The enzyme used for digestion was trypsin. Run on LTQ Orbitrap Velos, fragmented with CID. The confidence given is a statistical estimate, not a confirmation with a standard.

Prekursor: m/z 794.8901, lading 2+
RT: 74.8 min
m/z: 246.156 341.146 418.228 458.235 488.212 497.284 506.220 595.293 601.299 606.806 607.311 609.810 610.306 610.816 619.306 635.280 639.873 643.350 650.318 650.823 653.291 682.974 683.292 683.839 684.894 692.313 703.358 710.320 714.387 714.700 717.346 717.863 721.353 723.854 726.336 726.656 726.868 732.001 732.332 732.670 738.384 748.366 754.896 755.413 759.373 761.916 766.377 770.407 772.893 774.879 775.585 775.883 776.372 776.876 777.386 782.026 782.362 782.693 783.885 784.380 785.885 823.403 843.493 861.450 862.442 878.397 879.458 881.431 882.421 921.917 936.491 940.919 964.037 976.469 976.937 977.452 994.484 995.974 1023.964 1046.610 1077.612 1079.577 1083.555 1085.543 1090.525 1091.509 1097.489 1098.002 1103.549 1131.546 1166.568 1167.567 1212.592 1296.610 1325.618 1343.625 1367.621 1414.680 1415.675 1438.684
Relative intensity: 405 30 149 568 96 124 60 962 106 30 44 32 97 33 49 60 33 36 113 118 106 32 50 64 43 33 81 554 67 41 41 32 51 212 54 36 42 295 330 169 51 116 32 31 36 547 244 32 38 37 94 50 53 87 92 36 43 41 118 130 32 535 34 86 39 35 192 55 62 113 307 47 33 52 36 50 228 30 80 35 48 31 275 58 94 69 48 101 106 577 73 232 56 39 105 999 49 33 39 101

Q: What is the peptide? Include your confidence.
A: AAFSEFLLDHPDAR (confidence 99%)

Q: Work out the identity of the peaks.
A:
y2: 246.16
y4: 458.24
y5: 595.29
y6: 710.32
y7: 823.40
y8: 936.49
y9: 1083.56
y10: 1212.59
y10++: 606.81
y11++: 650.32
y12++: 723.85
y13++: 759.37
b5: 506.22
b6: 653.29
b7: 766.38
b8: 879.46
b9: 994.48
b10: 1131.55
b12: 1343.63
y6-H2O: 692.31
b5-H2O: 488.21
b6-H2O: 635.28
b7-H2O: 748.37
b8-H2O: 861.45
b9-H2O: 976.47
b12-H2O: 1325.62
a7: 738.38
a10: 1103.55
parent-H2O++: 785.89
y10++ M+1: 607.31
y11++ M+1: 650.82

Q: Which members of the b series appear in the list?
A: b5, b6, b7, b8, b9, b10 and b12.

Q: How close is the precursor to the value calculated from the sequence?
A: Compared with the calculated m/z (794.8914), the error amounts to -1.6 ppm.

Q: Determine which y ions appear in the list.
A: y2, y4, y5, y6, y7, y8, y9, y10, y11, y12 and y13.

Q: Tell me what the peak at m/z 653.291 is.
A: m/z 653.291 corresponds to b6, i.e. the first 6 residues (AAFSEF), charge 1+.